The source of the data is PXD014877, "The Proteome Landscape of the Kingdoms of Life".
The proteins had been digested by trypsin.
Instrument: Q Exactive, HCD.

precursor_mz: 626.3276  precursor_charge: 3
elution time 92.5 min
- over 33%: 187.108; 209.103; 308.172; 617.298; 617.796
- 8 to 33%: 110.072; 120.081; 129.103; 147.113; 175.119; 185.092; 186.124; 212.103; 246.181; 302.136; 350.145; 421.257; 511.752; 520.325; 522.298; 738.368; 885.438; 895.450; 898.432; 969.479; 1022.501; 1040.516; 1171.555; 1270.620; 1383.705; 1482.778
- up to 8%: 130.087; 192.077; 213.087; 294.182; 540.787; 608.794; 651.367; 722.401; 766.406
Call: AHVIVMAATNRPNSIDPA (good, 90%)
Mods: none; Formula: C80H133N25O25S; Theoretical neutral mass: 1875.9625 Da; Explained intensity: 40%; Precursor neutral mass: 1875.961 Da; Specificity: one end was not made by the enzyme; Order not fixed by the main ion series: A1-H2, A8-I15, P17-A18
Marked peaks: 187.108 (y2) | 302.136 (y3) | 209.103 (b2) | 308.172 (b3) | 421.257 (b4) | 520.325 (b5) | 651.367 (b6) | 722.401 (b7) | 110.072 (imm. H)